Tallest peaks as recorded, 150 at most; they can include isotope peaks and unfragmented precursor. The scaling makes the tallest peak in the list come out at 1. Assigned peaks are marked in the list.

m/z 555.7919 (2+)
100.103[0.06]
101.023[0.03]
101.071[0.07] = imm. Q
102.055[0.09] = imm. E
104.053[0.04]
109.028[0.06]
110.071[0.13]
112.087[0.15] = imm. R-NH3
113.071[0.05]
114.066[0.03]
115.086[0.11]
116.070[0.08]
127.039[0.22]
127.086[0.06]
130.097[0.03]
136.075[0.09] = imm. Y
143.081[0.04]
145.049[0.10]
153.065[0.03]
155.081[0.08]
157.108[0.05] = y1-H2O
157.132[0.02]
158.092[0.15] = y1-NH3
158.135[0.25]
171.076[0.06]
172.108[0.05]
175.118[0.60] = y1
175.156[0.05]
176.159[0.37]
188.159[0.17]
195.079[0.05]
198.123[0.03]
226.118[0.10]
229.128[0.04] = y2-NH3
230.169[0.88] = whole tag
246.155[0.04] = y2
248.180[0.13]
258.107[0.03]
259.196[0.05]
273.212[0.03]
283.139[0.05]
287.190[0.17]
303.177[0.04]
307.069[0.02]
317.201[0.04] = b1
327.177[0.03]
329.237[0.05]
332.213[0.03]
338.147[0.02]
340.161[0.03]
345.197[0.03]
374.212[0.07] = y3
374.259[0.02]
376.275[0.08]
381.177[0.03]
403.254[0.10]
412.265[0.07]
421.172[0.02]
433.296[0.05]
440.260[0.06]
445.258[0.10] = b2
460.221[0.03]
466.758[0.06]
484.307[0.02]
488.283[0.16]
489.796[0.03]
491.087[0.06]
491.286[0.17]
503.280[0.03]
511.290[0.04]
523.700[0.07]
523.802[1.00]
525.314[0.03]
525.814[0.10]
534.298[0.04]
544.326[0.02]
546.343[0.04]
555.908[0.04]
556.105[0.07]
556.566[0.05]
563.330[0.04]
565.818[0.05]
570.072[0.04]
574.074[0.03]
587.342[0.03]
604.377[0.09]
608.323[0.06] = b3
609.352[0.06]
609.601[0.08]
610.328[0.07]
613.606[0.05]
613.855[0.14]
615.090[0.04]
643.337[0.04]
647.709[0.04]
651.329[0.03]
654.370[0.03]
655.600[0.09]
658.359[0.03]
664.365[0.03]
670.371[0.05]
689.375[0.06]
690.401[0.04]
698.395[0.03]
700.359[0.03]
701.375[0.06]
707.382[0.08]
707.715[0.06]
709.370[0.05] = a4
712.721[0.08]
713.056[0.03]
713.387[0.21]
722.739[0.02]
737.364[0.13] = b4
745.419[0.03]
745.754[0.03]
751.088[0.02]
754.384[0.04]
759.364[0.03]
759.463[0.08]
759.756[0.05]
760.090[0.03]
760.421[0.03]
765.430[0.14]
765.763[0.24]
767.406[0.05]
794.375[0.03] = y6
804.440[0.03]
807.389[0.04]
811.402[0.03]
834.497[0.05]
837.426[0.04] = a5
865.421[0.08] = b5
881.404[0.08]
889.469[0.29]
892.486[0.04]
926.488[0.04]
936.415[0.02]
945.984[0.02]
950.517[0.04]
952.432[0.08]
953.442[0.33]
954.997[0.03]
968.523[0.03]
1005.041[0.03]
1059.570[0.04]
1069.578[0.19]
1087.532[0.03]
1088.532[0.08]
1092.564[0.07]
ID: [+229.1629]-SQYEQAR
How sure: 90%
Mods: a TMT 6/10/11-plex tag on the N-terminus
Chemical formula: C44[13C]4H76N13[15N]O16
Theoretical neutral mass: 1109.5668 Da
Mass error: +2.2 ppm
Intensity explained: 22%
Bond coverage: 6 of 6
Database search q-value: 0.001
Precursor neutral mass: 1109.569 Da
Order taken from the database: none

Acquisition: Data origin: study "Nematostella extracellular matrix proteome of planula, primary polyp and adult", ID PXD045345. Origin (species): Nematostella vectensis. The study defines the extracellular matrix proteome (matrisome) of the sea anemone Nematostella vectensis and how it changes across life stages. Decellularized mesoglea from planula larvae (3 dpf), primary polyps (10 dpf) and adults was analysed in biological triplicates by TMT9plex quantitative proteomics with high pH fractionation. Protease: trypsin. MS/MS acquired on Q Exactive.